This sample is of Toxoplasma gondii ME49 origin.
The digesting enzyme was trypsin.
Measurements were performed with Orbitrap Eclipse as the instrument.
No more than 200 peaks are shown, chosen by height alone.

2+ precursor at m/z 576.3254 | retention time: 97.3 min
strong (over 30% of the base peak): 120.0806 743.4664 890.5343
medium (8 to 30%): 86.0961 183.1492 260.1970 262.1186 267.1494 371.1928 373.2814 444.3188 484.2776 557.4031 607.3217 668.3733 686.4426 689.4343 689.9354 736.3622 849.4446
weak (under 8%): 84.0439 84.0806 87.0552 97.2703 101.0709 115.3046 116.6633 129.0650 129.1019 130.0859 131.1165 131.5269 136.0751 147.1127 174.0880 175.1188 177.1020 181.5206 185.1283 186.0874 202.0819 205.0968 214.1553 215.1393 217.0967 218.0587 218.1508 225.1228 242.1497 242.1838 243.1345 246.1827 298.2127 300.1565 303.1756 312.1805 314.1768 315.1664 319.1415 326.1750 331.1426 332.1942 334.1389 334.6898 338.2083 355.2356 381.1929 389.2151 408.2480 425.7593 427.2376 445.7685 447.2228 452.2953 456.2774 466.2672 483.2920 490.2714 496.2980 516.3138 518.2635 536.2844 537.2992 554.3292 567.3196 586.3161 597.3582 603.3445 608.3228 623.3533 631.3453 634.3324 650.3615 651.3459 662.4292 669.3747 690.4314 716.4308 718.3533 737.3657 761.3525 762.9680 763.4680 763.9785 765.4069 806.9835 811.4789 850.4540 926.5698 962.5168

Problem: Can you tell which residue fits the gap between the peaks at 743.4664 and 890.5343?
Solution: A gap of 147.0679 fits phenylalanine (F), residue mass 147.0684.

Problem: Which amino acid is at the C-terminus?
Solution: Lysine, i.e. K.

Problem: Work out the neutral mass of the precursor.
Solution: (m/z − 1.00728) × 2 = 1150.636 Da.

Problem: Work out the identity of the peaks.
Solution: 147.1127 is y1 +K; 260.1970 is y2 +L; 373.2814 is y3 +L; 444.3188 is y4 +A; 557.4031 is y5 +L; 686.4426 is y6 +E; 743.4664 is y7 +G; 890.5343 is y8 +F; 445.7685 is y8++; 262.1186 is b3 +GGF; 129.1019 is y1-H2O; 130.0859 is y1-NH3; 87.0552 is a2; 567.3196 is precursor-H2O++; 177.1020 is internal GF-CO; 185.1283 is internal LA; 205.0968 is internal GF; 215.1393 is internal EL-CO; 225.1228 is internal EL-H2O; 243.1345 is internal EL; 298.2127 is internal LAL; 300.1565 is internal GEL; 334.1389 is internal FGE; 371.1928 is internal GELA; 447.2228 is internal FGEL; 84.0439 is E-H2O immonium; 84.0806 is K-NH3 immonium; 86.0961 is L/I immonium; 120.0806 is F immonium

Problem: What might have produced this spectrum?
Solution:
- GGFFGELALLK (99%)